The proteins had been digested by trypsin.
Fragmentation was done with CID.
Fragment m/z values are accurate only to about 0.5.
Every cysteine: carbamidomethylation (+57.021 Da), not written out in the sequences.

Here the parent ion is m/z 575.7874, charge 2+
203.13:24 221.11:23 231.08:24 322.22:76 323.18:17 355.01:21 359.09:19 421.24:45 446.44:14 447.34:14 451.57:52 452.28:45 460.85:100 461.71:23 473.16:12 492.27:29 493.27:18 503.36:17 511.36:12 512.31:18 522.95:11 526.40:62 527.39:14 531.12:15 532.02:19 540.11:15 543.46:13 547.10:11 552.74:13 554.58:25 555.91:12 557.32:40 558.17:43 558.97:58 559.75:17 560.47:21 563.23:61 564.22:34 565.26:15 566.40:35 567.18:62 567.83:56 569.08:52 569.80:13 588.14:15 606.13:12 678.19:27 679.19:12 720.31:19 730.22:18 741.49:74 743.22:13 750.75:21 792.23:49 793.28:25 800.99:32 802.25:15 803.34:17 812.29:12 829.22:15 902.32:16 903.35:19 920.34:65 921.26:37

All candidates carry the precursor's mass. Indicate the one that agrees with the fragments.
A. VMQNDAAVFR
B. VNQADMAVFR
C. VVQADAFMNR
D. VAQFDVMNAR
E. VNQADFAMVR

A, i.e. VMQNDAAVFR. Match counts for b and y ions: 15 for A, 6 for B, 2 for C, 2 for D and 1 for E.

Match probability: 0.99
Annotated peaks: 203.13 -> a2 | 231.08 -> b2 | 322.22 -> y2 | 359.09 -> b3 | 421.24 -> y3 | 460.85 -> y8^2 | 473.16 -> b4 | 492.27 -> y4 | 526.40 -> y9^2 | 563.23 -> y5 | 566.40 -> p-H2O^2 | 588.14 -> b5 | 678.19 -> y6 | 679.19 -> y6 isotope | 730.22 -> b7 | 792.23 -> y7 | 793.28 -> y7 isotope | 812.29 -> b8-NH3 | 829.22 -> b8 | 903.35 -> y8-NH3 | 920.34 -> y8 | 921.26 -> y8 isotope